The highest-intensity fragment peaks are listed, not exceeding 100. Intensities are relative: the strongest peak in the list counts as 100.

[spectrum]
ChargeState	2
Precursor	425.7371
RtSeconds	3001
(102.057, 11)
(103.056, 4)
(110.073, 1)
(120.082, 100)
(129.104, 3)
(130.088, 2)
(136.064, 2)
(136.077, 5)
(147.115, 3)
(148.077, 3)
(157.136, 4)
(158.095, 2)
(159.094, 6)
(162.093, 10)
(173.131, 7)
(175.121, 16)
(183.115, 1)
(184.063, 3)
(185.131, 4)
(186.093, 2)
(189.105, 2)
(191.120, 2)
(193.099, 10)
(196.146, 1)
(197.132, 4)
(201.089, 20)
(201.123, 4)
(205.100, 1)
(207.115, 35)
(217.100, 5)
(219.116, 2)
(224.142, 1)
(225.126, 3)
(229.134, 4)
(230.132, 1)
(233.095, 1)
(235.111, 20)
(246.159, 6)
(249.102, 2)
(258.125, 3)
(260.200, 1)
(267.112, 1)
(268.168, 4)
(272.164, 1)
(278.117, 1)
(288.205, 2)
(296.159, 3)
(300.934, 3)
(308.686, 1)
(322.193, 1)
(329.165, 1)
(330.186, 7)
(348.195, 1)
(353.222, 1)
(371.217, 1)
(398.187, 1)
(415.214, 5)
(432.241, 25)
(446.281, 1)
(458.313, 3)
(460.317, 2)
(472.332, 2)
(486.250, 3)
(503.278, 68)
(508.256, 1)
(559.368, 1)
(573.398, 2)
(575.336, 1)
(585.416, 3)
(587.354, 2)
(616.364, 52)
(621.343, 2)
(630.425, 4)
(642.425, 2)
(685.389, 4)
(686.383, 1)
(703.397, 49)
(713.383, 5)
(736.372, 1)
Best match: FSIAWAR
Estimated confidence: 0.99
Close rivals: none
Modifications: none | Molecular formula: C41H59N11O9 | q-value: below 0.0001
Assignments: 120.082 [imm(F)] | 157.136 [int. IA-CO] | 158.095 [y1-NH3] | 159.094 [imm(W)] | 175.121 [y1] | 185.131 [int. IA] | 207.115 [a2] | 217.100 [b2-H2O] | 229.134 [y2-NH3] | 230.132 [int. AW-CO] | 235.111 [b2] | 246.159 [y2] | 258.125 [int. AW] | 272.164 [int. SIA] | 308.686 [y5^2] | 329.165 [int. AWA] | 330.186 [b3-H2O] | 348.195 [b3] | 415.214 [y3-NH3] | 432.241 [y3] | 486.250 [y4-NH3] | 503.278 [y4] | 616.364 [y5] | 685.389 [y6-H2O] | 703.397 [y6]

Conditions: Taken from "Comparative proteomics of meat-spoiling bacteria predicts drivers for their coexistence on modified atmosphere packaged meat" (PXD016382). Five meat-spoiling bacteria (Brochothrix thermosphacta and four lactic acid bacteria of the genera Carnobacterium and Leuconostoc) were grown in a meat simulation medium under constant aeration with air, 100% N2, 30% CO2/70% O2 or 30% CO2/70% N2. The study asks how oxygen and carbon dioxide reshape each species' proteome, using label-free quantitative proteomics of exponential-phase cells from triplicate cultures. Cleavage enzyme: trypsin. Fragmentation: HCD; instrument: Q Exactive HF-X.